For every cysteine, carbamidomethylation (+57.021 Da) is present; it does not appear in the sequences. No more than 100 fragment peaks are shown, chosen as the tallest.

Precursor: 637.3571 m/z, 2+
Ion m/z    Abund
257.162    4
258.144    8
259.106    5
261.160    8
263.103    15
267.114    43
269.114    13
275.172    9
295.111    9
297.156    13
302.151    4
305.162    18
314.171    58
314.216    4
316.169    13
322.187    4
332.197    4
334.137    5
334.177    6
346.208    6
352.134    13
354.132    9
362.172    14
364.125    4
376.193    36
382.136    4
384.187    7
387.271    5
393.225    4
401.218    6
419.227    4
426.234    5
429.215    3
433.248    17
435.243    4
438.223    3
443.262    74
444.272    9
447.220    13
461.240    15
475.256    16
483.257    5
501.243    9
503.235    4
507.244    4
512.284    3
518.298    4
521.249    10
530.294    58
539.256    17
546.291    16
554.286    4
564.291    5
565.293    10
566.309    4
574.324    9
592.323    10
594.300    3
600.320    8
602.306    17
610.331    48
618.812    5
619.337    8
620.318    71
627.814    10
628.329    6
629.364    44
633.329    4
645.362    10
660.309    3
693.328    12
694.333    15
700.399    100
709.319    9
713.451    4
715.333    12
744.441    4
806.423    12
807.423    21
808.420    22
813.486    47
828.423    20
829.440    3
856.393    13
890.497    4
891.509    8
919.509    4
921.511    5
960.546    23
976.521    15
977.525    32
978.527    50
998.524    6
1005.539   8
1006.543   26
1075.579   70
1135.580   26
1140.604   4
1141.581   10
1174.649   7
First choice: VVDFLAVSPAQK
Chance of being right: 0.90
Calculated mass: 1272.7078 Da | Precursor mass error: -6.4 ppm | Intensity explained: 41% | Protein match: DNA topoisomerase (ATP-hydrolyzing) (MXAN_2485, Q1D9G9) | Protein positions: 746-757 | Order taken from the database: Q11-K12
Peak labels:
y2 275.172
y3 346.208
y4 443.262
y5 530.294
y6 629.364
y7 700.399
y8 813.486
y9 960.546
y10 1075.579
y11 1174.649
b3 314.171
b4 461.240
b5 574.324
b6 645.362
y2-H2O 257.162
y2-NH3 258.144
y4-NH3 426.234
y5-H2O 512.284
a4 433.248
internal PAQ 297.156
internal FLA 332.197
internal VDF 362.172
internal SPAQ 384.187
internal VDFL 475.256
Likely also present: MYGLLENQFR, charge 2, m/z 635.82; its peaks: b2 295.111, y2 322.187, b3 352.134, y4 564.291, y5 693.328, y8 976.521

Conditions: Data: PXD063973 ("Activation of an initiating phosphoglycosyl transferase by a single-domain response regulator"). The sample was taken from Myxococcus xanthus DK 1622. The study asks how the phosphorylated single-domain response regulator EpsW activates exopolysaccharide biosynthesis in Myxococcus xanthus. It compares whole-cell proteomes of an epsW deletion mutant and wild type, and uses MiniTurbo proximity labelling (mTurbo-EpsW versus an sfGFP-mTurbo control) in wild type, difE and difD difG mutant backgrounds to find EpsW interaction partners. Recorded for this sample: strain: DK1622 background; material: cells. Proteolytic enzyme: trypsin. Fragmentation: HCD; instrument: Orbitrap Exploris 480.